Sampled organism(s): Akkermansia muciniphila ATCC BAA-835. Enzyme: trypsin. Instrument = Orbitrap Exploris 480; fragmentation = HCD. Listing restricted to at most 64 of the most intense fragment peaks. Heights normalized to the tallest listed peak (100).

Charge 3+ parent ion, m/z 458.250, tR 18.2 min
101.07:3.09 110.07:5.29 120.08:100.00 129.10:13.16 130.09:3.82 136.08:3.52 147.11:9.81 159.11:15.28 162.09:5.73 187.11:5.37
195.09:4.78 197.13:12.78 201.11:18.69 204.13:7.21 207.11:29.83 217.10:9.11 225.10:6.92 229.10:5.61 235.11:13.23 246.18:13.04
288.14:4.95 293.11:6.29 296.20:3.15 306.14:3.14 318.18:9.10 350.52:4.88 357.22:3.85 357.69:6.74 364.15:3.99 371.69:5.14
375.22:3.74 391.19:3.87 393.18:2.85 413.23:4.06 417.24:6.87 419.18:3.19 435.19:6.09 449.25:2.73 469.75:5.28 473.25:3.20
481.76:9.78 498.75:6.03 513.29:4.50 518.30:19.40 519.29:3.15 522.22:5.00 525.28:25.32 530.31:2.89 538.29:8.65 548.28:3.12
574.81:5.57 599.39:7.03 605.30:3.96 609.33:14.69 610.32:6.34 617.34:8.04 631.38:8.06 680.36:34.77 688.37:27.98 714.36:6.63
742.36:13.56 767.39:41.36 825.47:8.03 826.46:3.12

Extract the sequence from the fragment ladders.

Converting the precursor at m/z 458.250 (3+) to neutral mass gives 1371.728 Da.

Start at 19.018 (water plus a proton) and follow the y series from the C-terminus:
y1 147.11: +128.09 = K
y2 204.13: +57.02 = G
y3 318.18: +114.05 = N
y4 417.24: +99.06 = V
y5 518.30: +101.06 = T
y6 631.38: +113.08 = L/I
y8 825.47: +194.09 = possibly G + H, or P + P
Mass difference, last y ion to MH+: 547.27 = unidentified residues

b ladder as read from the N-terminus, with a proton (1.007) as the base:
b? 548.28: +547.27 = unidentified residues
b? 605.30: +57.02 = G
b? 742.36: +137.06 = H

Putting the steps together: {547.27}GHLTVNGK. This is not a full sequence. Read L as L or I.

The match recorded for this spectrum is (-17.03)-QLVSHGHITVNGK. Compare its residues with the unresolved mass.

- (-17.03)-QLVSH: calculated 547.275, observed 547.27
Its calculated mass is 1371.726 Da, and the precursor gives 1371.728.

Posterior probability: 0.99
Peak assignments:
147.11  y(1)+
204.13  y(2)+
318.18  y(3)+
417.24  y(4)+
518.30  y(5)+
631.38  y(6)+
825.47  y(8)+
413.23  y(8)++
481.76  y(9)++
525.28  y(10)++
350.52  y(10)+++
574.81  y(11)++
548.28  b(5)+
605.30  b(6)+
742.36  b(7)+
371.69  b(7)++
129.10  y(1)-H2O+
130.09  y(1)-NH3+
187.11  y(2)-NH3+
473.25  y(9)-NH3++
207.11  b(2)-H2O+
469.75  b(9)-H2O++
197.13  a(2)+
296.20  a(3)+
714.36  a(7)+
419.18  int SHGH
101.07  immonium Q
110.07  immonium H
Further peaks fit a co-eluting peptide: FSAAYEVK [z=2] - b(2)+ 235.11, y(2)+ 246.18, b(3)+ 306.14, y(3)+ 375.22, y(4)+ 538.29, y(5)+ 609.33, y(6)+ 680.36, y(7)+ 767.39